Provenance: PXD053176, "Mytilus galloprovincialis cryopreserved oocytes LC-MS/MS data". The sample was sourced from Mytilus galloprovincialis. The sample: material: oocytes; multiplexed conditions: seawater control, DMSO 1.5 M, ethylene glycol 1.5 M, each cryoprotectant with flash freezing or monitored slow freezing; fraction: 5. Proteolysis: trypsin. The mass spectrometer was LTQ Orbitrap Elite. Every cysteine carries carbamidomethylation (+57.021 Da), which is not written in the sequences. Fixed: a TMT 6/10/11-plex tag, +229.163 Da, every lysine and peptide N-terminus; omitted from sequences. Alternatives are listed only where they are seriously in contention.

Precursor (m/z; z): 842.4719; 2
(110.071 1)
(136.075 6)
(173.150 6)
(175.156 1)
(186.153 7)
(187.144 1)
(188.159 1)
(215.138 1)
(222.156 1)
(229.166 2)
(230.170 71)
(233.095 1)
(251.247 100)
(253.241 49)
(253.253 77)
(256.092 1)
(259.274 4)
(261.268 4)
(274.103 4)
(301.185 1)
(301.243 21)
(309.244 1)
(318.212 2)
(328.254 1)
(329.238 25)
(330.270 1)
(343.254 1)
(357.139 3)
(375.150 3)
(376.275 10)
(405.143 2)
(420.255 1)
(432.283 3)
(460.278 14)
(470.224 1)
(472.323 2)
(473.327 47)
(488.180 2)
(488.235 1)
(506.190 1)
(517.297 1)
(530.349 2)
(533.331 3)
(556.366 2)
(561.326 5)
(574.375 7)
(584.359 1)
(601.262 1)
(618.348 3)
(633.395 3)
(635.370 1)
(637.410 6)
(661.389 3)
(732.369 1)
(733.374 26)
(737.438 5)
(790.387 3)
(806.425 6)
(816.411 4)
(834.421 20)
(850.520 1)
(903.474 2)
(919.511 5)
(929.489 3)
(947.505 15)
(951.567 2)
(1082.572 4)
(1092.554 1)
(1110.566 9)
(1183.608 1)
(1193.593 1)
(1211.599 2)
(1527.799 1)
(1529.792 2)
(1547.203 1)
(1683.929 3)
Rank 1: VMTGDTLYTPK [near certain, 99%]
Monoisotopic mass: 1682.9319 Da | Explained intensity: 52% | Bonds covered: 10 of 10 | From protein: Obscurin-RhoGEF (MGAL_10B050380, A0A8B6D3Z8) | Location: 1869-1879 | Taxon: Mytilus galloprovincialis
Matched peaks:
m/z 136.08: immonium Y
m/z 230.17: tag ion
m/z 256.09: int. TGD-18
m/z 274.10: int. TGD
m/z 301.24: a1
m/z 329.24: b1
m/z 375.15: int. TGDT
m/z 376.28: y1
m/z 405.14: int. MTGD
m/z 432.28: a2
m/z 460.28: b2
m/z 473.33: y2
m/z 533.33: a3
m/z 556.37: y3-18
m/z 561.33: b3
m/z 574.38: y3
m/z 618.35: b4
m/z 733.37: b5
m/z 737.44: y4
m/z 806.43: a6
m/z 816.41: b6-18
m/z 834.42: b6
m/z 850.52: y5
m/z 919.51: a7
m/z 929.49: b7-18
m/z 947.51: b7
m/z 951.57: y6
m/z 1082.57: a8
m/z 1092.55: b8-18
m/z 1110.57: b8
m/z 1683.93: prec